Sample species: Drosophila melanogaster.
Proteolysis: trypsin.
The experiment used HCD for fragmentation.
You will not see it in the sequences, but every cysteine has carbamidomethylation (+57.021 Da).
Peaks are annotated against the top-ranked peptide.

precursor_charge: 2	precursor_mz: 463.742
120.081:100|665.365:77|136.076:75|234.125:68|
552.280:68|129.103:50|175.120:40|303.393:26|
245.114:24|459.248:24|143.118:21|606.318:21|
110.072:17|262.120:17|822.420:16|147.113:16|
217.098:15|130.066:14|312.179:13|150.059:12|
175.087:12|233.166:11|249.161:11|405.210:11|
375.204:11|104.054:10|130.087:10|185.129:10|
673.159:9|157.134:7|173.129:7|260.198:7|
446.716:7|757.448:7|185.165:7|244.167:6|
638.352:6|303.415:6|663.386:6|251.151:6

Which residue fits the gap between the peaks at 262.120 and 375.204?
The gap is 113.084, which matches leucine or isoleucine (L/I), residue mass 113.084.

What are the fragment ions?
120.081 (imm F), 175.120 (y1), 234.125 (a2), 262.120 (b2), 375.204 (b3), 405.210 (y3), 552.280 (y4), 665.365 (y5)

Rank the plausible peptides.
NFLFTER 90%